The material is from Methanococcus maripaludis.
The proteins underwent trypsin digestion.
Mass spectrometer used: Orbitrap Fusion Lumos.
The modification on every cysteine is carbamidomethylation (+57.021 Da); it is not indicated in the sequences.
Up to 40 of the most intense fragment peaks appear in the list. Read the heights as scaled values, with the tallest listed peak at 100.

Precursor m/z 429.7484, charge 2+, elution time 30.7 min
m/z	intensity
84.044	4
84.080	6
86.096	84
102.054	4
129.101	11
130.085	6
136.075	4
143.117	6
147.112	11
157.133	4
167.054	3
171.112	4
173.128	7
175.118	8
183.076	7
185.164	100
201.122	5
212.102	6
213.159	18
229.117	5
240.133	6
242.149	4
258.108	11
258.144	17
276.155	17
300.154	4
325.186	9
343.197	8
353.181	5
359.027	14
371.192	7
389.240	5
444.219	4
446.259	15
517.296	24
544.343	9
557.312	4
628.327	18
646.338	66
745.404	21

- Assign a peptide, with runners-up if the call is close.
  {"LVEAGLEK": "high"}

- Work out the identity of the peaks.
  185.164 = a2, 86.096 = imm L/I, 646.338 = y6, 517.296 = y5, 745.404 = y7, 628.327 = y6-18, 213.159 = b2, 258.144 = y2-18, 276.155 = y2, 446.259 = y4, 147.112 = y1, 129.101 = y1-18, 258.108 = internal EAG, 371.192 = internal EAGL, 84.080 = imm K-17, 143.117 = internal GL-28, 130.085 = y1-17, 389.240 = y3, 201.122 = internal VE-28, 229.117 = internal VE, 102.054 = imm E, 84.044 = imm E-18, 300.154 = internal VEA, 171.112 = internal GL, 242.149 = internal AGL

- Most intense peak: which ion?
  mz=185.164; ion=a2; description=the first 2 residues (LV), charge 1+, minus CO

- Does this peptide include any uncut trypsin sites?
  Missed cleavages: none.

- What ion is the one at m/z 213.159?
  Peak at m/z 213.159, assigned b2: the first 2 residues (LV), charge 1+.

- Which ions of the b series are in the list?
  b2.